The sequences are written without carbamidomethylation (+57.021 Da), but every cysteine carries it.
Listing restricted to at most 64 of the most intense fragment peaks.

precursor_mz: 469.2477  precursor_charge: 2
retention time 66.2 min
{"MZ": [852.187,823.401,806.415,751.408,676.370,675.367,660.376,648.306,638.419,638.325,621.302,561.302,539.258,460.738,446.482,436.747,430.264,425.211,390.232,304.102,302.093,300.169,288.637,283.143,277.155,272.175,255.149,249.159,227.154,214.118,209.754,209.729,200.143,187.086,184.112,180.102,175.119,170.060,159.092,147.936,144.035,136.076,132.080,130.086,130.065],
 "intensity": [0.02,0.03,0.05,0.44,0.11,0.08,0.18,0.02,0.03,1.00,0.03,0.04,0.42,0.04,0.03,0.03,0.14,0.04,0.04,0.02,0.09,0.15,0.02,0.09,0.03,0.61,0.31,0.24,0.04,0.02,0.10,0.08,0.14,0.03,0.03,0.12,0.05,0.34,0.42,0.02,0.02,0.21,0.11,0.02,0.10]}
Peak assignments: 638.325 = y5; 272.175 = a2; 751.408 = y6; 159.092 = W immonium; 539.258 = y4; 136.076 = Y immonium; 300.169 = b2; 175.119 = y1; 460.738 = precursor-NH3^2; 425.211 = y3; 621.302 = y5-NH3; 214.118 = internal VN
Best hit: WIVNYSR
Certainty: weak
Alternatives: WLVNYSR, weak
Measured neutral mass: 936.481 Da

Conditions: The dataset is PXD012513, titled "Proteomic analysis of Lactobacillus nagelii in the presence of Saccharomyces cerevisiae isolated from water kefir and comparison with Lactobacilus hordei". The sample: organism: Liquorilactobacillus hordei; strain: TMW 1.1822; material: whole culture cells; treatment: none (single culture); time: 10 hour; medium: water kefir medium. Proteins were proteolysed with trypsin. Fragmentation by HCD; spectra measured on Q Exactive HF.